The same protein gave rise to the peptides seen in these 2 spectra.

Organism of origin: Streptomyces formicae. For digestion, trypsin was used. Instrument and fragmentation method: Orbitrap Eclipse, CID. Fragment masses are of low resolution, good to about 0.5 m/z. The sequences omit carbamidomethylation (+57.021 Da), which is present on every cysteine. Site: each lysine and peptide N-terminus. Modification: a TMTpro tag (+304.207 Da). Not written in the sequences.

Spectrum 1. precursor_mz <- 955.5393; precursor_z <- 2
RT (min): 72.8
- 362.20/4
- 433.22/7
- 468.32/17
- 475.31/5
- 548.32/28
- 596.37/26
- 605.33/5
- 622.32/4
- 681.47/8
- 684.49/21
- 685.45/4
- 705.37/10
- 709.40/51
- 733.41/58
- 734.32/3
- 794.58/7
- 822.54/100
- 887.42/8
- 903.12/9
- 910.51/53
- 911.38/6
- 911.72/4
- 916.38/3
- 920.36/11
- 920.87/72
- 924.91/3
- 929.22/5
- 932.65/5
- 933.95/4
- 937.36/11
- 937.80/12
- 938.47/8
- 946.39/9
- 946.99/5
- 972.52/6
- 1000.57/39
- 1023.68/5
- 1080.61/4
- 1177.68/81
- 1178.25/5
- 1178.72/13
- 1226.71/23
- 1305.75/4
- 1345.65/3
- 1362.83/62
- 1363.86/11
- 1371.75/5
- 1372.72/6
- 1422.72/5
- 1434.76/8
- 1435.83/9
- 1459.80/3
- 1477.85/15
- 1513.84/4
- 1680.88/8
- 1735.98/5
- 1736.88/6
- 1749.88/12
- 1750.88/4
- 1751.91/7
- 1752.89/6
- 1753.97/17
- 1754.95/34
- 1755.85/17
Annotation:
m/z 684.49: y6+
m/z 910.51: y8+
m/z 1023.68: y9+
m/z 1177.68: y11+
m/z 1362.83: y13+
m/z 1477.85: y14+
m/z 433.22: b1+
m/z 548.32: b2+
m/z 605.33: b3+
m/z 733.41: b4+
m/z 887.42: b6+
m/z 1000.57: b7+
m/z 1226.71: b9+
m/z 1422.72: b11+
m/z 1735.98: b14+
m/z 1459.80: y14-H2O+
m/z 705.37: a4+
m/z 972.52: a7+
m/z 946.39: parent-H2O++
m/z 685.45: y6+ iso1
m/z 734.32: b4+ iso1
m/z 911.38: y8+ iso1
m/z 1363.86: y13+ iso1
m/z 1736.88: b14+ iso1
Sequence: QDGQPGLPEPVLTVR
How sure: 0.99

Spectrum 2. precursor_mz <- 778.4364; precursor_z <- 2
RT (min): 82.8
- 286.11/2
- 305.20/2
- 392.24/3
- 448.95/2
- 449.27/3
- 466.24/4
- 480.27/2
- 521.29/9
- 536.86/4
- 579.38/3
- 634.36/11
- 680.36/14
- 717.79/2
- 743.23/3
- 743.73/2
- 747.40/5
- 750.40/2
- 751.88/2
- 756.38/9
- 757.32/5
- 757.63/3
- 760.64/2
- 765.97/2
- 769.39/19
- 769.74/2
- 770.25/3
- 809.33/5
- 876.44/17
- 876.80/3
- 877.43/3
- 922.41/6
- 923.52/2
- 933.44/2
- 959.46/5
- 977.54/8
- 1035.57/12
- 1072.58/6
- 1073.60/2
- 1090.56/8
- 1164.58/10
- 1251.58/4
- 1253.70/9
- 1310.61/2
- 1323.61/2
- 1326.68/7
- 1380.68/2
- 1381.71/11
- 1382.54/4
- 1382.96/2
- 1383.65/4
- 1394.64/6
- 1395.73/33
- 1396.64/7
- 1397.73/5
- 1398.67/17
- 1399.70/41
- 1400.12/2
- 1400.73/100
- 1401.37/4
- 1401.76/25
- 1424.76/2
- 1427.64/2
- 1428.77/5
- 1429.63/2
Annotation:
m/z 466.24: y4+
m/z 579.38: y5+
m/z 680.36: y6+
m/z 809.33: y7+
m/z 922.41: y8+
m/z 1035.57: y9+
m/z 1164.58: y10+
m/z 392.24: b1+
m/z 521.29: b2+
m/z 634.36: b3+
m/z 747.40: b4+
m/z 876.44: b5+
m/z 977.54: b6+
m/z 1090.56: b7+
m/z 1253.70: b8+
m/z 1310.61: b9+
m/z 1381.71: b10+
m/z 286.11: y3-NH3+
m/z 449.27: y4-NH3+
m/z 959.46: b6-H2O+
m/z 1072.58: b7-H2O+
m/z 769.39: parent-H2O++
m/z 923.52: y8+ iso1
m/z 1382.54: b10+ iso1
Sequence: SEILETIYGAR
How sure: 0.99

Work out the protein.
Ribose ABC transport system, ATP-binding protein RbsA (KY5_6926, A0A291QKE3).

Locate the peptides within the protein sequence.
QDGQPGLPEPVLTVR (262-276), SEILETIYGAR (308-318).

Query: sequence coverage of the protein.
Sequence coverage: 26/513 residues, 5%.